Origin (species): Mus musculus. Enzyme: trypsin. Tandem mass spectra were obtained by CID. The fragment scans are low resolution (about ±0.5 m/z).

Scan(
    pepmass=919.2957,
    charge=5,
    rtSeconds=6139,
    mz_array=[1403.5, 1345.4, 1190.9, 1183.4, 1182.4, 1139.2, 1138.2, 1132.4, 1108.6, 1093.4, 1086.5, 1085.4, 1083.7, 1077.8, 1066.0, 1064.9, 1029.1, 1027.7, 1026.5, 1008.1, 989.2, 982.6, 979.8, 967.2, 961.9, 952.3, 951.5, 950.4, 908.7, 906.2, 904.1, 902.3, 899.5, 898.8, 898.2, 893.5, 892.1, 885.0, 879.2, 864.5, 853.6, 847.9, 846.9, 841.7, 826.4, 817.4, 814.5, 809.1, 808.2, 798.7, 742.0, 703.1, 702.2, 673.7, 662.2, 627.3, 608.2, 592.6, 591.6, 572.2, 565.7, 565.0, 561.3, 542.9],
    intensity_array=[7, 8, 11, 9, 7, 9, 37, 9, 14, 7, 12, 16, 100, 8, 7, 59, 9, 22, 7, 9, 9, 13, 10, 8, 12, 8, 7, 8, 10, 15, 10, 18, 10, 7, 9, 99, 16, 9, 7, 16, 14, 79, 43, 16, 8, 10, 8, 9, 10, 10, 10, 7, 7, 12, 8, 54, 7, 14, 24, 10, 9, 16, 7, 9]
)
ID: [TMT6plex]-YYPTAEEVYGPEVETIVQEEDTQPLTEPIIK[TMT6plex]PVK[TMT6plex]
Certainty: highly likely, 90%
Mods: a TMT 6/10/11-plex tag on the N-terminus, a TMT 6/10/11-plex tag on K31 and a TMT 6/10/11-plex tag on K34
Mass error: -0.5 ppm
Source protein: 116 kDa U5 small nuclear ribonucleoprotein component (Eftud2, O08810)
Position in protein: 64-97
Protein's organism: Mus musculus
Observed mass: 4591.442 Da
Ions assigned: 572.2 -> y3 | 627.3 -> y7^2+ | 742.0 -> y9^2+ | 798.7 -> y10^2+ | 841.7 -> y18^3+ | 879.2 -> y19^3+ | 961.9 -> y13^2+ | 989.2 -> y22^3+ | 1085.4 -> b17^2+ | 1182.4 -> b8